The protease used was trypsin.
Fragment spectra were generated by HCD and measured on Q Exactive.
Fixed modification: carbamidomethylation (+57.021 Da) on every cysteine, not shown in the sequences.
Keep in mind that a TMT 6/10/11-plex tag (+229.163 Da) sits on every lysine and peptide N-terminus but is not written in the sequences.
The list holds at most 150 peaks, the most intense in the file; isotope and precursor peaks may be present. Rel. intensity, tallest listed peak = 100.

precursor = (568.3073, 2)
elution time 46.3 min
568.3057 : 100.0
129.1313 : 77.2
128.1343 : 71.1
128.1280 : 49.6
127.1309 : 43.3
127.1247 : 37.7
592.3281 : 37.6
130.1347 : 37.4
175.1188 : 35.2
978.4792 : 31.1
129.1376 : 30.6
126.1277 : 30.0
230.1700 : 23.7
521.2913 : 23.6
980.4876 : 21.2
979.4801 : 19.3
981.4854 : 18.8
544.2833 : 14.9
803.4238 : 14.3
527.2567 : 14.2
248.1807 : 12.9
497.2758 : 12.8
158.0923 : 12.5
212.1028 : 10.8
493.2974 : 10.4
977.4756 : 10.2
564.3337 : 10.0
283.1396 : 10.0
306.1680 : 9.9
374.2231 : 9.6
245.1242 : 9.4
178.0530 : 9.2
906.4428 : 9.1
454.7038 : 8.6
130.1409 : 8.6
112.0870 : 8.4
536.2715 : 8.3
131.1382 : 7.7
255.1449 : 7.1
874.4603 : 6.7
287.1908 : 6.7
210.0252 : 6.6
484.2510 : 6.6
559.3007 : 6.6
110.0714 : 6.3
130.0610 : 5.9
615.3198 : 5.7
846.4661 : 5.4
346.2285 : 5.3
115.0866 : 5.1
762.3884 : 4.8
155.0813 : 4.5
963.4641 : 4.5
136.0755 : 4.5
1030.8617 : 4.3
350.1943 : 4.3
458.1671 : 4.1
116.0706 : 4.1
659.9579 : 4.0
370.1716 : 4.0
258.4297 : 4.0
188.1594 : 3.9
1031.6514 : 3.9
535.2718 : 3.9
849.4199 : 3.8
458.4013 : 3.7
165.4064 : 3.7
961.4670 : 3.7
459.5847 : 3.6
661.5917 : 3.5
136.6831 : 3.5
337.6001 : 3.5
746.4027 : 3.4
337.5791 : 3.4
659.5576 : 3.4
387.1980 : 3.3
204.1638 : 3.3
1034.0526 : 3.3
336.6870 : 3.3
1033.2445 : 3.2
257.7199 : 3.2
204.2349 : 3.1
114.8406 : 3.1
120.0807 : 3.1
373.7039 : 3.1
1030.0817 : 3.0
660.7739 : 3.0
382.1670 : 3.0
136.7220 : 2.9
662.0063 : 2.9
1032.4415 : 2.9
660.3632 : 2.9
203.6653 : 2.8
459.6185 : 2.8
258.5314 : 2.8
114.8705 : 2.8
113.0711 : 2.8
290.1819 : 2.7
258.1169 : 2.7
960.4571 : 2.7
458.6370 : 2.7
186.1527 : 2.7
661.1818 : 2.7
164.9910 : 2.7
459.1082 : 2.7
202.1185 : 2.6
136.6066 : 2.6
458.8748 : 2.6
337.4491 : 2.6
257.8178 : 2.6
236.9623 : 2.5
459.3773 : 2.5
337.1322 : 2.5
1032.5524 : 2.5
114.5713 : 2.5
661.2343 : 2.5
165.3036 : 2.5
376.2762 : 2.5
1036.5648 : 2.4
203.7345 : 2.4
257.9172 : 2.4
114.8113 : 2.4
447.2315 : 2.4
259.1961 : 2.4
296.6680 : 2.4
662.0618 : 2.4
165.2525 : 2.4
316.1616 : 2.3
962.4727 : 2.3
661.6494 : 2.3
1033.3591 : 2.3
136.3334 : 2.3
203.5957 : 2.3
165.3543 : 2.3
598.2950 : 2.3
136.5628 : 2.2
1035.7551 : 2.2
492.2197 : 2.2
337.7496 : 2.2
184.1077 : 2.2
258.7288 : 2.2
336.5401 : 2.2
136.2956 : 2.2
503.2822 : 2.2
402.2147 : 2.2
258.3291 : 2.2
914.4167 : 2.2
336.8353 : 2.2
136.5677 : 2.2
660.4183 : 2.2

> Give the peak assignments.
ion	m/z
Imm-R-NH3	112.0870
Imm-F	120.0807
tag reporter	126.1277
tag reporter	127.1247
tag reporter	127.1309
tag reporter	128.1280
tag reporter	128.1343
tag reporter	129.1313
tag reporter	129.1376
tag reporter	130.1347
tag reporter	130.1409
tag reporter	131.1382
y1-NH3	158.0923
y1	175.1188
int(PGG)	212.1028
tag ion	230.1700
y2-NH3	245.1242
a1	259.1961
int(APGG)	283.1396
b1	287.1908
y3-NH3	316.1616
a2	346.2285
int(PGGAS)	370.1716
b2	374.2231
y5	447.2315
a3	493.2974
b3-H2O	503.2822
b3	521.2913
y6-NH3	527.2567
y6	544.2833
p-H2O^2+	559.3007
a4	564.3337
p^2+	568.3057
b4	592.3281
y7-NH3	598.2950
y7	615.3198
b6	746.4027
y8	762.3884
b7	803.4238
a8	846.4661
y9	849.4199
b8	874.4603

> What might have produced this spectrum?
GSFAPGGASR
Estimated confidence: very high

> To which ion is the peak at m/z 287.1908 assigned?
The ion observed at m/z 287.1908 is b1. It represents the first residue (G), charge 1+.

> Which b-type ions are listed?
b1, b2, b3, b4, b6, b7 and b8.